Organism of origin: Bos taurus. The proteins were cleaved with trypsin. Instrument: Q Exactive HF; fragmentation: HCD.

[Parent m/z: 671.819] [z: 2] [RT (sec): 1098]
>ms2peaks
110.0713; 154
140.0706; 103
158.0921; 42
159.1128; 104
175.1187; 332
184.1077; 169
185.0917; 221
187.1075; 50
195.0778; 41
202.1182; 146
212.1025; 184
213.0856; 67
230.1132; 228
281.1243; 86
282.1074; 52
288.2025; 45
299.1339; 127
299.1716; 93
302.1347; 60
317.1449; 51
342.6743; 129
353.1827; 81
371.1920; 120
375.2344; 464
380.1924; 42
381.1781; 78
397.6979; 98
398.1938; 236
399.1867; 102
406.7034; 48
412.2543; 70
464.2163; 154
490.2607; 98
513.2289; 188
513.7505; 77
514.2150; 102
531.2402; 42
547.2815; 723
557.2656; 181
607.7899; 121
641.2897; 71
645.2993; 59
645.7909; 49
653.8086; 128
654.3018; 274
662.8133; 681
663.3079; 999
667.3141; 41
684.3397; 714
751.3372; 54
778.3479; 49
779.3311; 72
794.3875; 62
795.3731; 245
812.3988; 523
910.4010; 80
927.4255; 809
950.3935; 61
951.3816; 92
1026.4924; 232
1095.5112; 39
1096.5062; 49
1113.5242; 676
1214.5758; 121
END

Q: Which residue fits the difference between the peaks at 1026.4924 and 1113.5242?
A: The two peaks differ by 87.0318; this matches serine (S), residue mass 87.0320.

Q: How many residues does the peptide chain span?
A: Number of residues: 12.

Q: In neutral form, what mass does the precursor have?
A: Computed: 1341.623 Da. Method: (m/z − 1.00728) × 2.

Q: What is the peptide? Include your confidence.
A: QTSVDQHGDSLR
Assignment confidence: near certain

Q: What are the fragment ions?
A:
175.1187  y1
288.2025  y2
375.2344  y3
490.2607  y4
547.2815  y5
684.3397  y6
342.6743  y6^2
812.3988  y7
406.7034  y7^2
927.4255  y8
464.2163  y8^2
1026.4924  y9
513.7505  y9^2
1113.5242  y10
557.2656  y10^2
1214.5758  y11
607.7899  y11^2
230.1132  b2
317.1449  b3
531.2402  b5
158.0921  y1-17
667.3141  y6-17
794.3875  y7-18
795.3731  y7-17
397.6979  y7-18^2
398.1938  y7-17^2
910.4010  y8-17
1095.5112  y10-18
1096.5062  y10-17
212.1025  b2-18
213.0856  b2-17
299.1339  b3-18
399.1867  b4-17
513.2289  b5-18
514.2150  b5-17
641.2897  b6-18
778.3479  b7-18
779.3311  b7-17
950.3935  b9-18
951.3816  b9-17
202.1182  a2
662.8133  prec-18^2
663.3079  prec-17^2
159.1128  internal-SV-28
187.1075  internal-SV
302.1347  internal-SVD
110.0713  immonium H

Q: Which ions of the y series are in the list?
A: y1, y2, y3, y4, y5, y6, y7, y8, y9, y10 and y11.